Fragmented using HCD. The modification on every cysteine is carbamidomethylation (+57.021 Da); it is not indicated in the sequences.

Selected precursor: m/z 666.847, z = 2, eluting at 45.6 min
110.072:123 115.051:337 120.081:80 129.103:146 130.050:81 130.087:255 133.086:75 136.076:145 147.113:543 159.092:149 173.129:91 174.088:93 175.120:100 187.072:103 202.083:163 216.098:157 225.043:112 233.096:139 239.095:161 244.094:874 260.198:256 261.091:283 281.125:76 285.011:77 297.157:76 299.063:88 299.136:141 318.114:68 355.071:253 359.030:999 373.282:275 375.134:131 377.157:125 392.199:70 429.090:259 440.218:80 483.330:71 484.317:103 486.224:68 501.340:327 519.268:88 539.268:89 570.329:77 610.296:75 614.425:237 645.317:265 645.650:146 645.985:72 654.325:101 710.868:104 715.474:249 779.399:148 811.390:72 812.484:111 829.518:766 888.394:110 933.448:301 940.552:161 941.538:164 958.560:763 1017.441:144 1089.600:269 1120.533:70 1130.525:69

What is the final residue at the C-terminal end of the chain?
Lysine, K.

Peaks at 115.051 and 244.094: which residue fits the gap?
Here the gap is 129.043, a match for glutamate (E) with its residue mass of 129.043.

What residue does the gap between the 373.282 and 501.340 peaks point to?
The residue mass of glutamine (Q) is 128.059, which matches the gap of 128.058.

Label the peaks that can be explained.
147.113 y1 +K, 260.198 y2 +I, 373.282 y3 +L, 501.340 y4 +Q, 614.425 y5 +L, 715.474 y6 +T, 829.518 y7 +N, 958.560 y8 +E, 1089.600 y9 +M, 115.051 b2 +GG, 244.094 b3 +E, 375.134 b4 +M, 129.103 y1-H2O, 130.087 y1-NH3, 483.330 y4-H2O, 484.317 y4-NH3, 812.484 y7-NH3, 940.552 y8-H2O, 941.538 y8-NH3, 216.098 a3, 187.072 GE internal, 233.096 EM-CO internal, 261.091 EM internal, 318.114 GEM internal

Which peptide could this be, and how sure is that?
GGEMENTLQLIK, 99%

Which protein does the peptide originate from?
Olfactomedin-like protein 3 (OLFML3, Q9NRN5), residues 232 to 243.